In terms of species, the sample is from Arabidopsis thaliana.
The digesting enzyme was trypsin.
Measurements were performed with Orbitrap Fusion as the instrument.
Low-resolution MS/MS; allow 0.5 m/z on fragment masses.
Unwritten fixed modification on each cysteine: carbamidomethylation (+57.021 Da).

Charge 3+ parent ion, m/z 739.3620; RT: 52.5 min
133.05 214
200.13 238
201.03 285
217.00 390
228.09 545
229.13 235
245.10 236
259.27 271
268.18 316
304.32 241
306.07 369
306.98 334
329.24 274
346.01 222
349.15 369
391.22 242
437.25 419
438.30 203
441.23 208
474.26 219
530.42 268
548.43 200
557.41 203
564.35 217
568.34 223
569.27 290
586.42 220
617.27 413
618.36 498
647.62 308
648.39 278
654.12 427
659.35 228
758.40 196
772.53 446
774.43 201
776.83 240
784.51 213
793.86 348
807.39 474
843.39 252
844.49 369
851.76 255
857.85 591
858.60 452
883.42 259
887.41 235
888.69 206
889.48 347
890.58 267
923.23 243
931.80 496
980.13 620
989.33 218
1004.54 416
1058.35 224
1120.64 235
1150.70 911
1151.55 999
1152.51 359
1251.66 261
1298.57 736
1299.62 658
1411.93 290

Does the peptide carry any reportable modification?
The answer is no.

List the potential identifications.
TGVPFTAMLFFDDEDRNIK
ID confidence: 99%

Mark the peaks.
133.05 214 ?
200.13 238 ?
201.03 285 ?
217.00 390 ?
228.09 545 ?
229.13 235 ?
245.10 236 ?
259.27 271 ?
268.18 316 ?
304.32 241 ?
306.07 369 ?
306.98 334 ?
329.24 274 ?
346.01 222 ?
349.15 369 ?
391.22 242 ?
437.25 419 ?
438.30 203 ?
441.23 208 ?
474.26 219 a5+
530.42 268 y4+
548.43 200 ?
557.41 203 ?
564.35 217 ?
568.34 223 ?
569.27 290 ?
586.42 220 ?
617.27 413 ?
618.36 498 ?
647.62 308 ?
648.39 278 ?
654.12 427 y16+++
659.35 228 ?
758.40 196 ?
772.53 446 ?
774.43 201 y6+
776.83 240 ?
784.51 213 ?
793.86 348 ?
807.39 474 y13++
843.39 252 ?
844.49 369 ?
851.76 255 ?
857.85 591 y14++
858.60 452 ?
883.42 259 ?
887.41 235 ?
888.69 206 ?
889.48 347 y7+
890.58 267 ?
923.23 243 ?
931.80 496 y15++
980.13 620 y16++
989.33 218 ?
1004.54 416 y8+
1058.35 224 y18++
1120.64 235 ?
1150.70 911 ?
1151.55 999 y9+
1152.51 359 y9+ 13C
1251.66 261 ?
1298.57 736 y10+
1299.62 658 y10+ 13C
1411.93 290 y11+